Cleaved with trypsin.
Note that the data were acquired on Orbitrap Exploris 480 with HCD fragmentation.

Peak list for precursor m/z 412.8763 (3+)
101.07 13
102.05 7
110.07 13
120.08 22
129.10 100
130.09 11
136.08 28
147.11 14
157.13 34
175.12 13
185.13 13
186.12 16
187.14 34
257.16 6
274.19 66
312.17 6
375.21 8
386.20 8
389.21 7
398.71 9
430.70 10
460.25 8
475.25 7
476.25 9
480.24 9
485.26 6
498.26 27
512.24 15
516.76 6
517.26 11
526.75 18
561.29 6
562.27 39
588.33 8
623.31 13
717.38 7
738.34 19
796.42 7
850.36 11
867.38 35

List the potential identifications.
  IAGKEDYADVR 99%

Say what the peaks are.
274.19 → y2
562.27 → y10++
867.38 → y7
157.13 → a2
136.08 → imm Y
738.34 → y6
526.75 → y9++
186.12 → GK internal
185.13 → b2
623.31 → y5
175.12 → y1
850.36 → y7-NH3
460.25 → y4
386.20 → AGKE internal
389.21 → y3
102.05 → imm E
257.16 → y2-NH3

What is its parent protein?
Trk system potassium uptake protein TrkA (BT_4098, Q8A0C3, Bacteroides thetaiotaomicron), residues 220 to 230; the same sequence is also encoded elsewhere (other genes: 4).